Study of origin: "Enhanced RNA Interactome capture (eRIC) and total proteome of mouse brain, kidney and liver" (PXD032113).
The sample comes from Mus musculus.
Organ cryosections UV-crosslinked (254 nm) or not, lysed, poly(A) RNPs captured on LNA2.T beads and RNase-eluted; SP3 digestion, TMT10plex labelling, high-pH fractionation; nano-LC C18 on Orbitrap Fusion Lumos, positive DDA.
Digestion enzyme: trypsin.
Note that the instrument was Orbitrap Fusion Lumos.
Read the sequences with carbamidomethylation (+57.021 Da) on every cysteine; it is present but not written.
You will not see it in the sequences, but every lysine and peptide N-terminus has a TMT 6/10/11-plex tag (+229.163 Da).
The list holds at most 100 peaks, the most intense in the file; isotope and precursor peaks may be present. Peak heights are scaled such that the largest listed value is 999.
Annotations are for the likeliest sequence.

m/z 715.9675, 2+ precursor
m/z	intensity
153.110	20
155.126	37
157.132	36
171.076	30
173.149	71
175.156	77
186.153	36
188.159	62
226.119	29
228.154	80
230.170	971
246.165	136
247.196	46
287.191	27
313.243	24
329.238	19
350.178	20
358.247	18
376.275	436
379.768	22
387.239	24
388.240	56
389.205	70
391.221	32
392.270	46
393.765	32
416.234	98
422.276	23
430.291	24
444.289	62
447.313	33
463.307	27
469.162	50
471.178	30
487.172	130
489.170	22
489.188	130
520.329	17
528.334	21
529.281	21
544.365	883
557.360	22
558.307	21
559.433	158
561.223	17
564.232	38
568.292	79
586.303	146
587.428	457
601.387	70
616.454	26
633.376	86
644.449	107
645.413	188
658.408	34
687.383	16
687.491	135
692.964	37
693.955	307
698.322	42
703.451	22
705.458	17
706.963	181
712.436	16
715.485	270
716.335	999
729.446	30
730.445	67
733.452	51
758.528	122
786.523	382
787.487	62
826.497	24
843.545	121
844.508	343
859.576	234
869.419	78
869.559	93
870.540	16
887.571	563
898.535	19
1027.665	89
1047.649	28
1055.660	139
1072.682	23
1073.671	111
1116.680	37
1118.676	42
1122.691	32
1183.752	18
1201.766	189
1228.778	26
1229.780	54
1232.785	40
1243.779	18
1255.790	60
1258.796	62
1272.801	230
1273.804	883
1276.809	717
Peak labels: y(1)+ +K at 376.28, y(2)+ +A at 447.31, y(3)+ +P at 544.37, y(4)+ +T at 645.41, y(6)+ +AA at 787.49, y(7)+ +G at 844.51, b(1)+ +K at 587.43, b(2)+ +G at 644.45, b(4)+ +AA at 786.52, b(4)++ at 393.77, b(5)+ +T at 887.57, b(5)++ at 444.29, b(7)+ +PA at 1055.66, b(7)++ at 528.33, y(2)-NH3+ at 430.29, y(7)-H2O+ at 826.50, b(5)-H2O+ at 869.56, b(5)-NH3+ at 870.54, a(1)+ at 559.43, a(2)+ at 616.45, a(3)+ at 687.49, a(4)+ at 758.53, a(5)+ at 859.58, a(7)+ at 1027.67, precursor-H2O++ at 706.96, cleaved tag at 230.17
Plausible peptides: {"KGAATPAK": 0.99}
Mods: only the fixed ones; Calculated monoisotopic mass: 1429.9225 Da; Share of listed intensity explained: 46%; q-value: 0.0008; Protein: Nucleolin (Ncl, P09405); Observed mass: 1429.920 Da